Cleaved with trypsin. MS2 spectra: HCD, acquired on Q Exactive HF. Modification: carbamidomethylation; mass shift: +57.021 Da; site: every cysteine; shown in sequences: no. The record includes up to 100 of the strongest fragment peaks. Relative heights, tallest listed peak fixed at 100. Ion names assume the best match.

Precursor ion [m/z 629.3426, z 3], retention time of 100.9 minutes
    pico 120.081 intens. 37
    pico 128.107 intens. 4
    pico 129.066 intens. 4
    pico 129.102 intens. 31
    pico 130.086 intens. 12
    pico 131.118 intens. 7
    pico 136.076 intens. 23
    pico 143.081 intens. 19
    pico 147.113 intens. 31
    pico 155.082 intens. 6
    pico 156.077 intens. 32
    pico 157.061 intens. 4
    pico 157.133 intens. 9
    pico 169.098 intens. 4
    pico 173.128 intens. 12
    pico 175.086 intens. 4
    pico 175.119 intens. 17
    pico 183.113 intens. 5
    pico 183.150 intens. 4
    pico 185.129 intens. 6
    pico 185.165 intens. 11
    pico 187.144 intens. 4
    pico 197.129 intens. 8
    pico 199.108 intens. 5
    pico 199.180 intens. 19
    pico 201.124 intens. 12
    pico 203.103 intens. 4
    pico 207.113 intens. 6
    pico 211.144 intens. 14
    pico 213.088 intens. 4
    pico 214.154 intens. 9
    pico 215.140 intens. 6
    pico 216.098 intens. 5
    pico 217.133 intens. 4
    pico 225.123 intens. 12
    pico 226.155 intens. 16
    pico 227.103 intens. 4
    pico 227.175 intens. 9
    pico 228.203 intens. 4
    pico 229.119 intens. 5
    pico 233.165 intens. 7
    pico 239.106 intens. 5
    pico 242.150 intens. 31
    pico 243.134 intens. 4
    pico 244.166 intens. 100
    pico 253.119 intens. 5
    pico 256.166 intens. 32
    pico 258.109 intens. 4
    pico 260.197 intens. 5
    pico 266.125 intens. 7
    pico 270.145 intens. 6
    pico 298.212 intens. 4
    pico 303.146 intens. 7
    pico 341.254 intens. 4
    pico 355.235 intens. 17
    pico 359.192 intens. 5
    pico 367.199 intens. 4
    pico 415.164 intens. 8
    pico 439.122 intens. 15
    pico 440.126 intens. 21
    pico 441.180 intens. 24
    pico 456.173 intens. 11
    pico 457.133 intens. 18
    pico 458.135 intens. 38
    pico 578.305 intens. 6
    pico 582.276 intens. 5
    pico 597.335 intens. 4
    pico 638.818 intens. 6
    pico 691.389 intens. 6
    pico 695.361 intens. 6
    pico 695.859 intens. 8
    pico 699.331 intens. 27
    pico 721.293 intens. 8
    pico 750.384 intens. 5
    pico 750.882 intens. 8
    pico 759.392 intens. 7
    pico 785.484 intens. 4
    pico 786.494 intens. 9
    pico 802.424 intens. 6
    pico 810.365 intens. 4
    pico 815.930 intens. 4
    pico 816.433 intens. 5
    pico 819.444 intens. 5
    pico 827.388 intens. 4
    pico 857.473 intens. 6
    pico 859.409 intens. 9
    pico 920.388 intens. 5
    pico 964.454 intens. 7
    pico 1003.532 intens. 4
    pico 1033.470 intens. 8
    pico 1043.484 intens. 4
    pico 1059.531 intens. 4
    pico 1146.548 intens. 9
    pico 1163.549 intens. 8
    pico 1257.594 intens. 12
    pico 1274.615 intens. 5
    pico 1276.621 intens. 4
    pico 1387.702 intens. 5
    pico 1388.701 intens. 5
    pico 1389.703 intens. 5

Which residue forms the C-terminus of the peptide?
Lysine [K].

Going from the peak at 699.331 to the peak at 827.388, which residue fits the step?
Difference 128.057, in line with glutamine (Q) (residue mass 128.059).

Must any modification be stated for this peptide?
None to report.

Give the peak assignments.
244.166 y2, 256.166 b3, 147.113 y1, 129.102 y1-H2O, 699.331 y6, 143.081 b2, 355.235 internal LLQ, 226.155 y2-H2O, 130.086 y1-NH3, 456.173 internal PQDD, 750.882 y13-NH3 2+, 695.859 y12 2+ iso1, 1163.549 y10, 964.454 y8, 759.392 y13 2+, 638.818 y11 2+, 695.361 y12 2+, 750.384 y13-H2O 2+, 582.276 y10 2+, 1389.703 y12, 816.433 y14 2+ iso1, 359.192 y3, 827.388 y7, 1276.621 y11, 815.930 y14 2+, 810.365 y7-NH3, 298.212 internal ALL

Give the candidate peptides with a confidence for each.
1. AALLQLLAQHQPQDDPK, probability 0.99

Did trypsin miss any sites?
Count: 0.

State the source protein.
Cyclin-dependent kinase 13 (CDK13, Q14004), residues 1300 to 1316.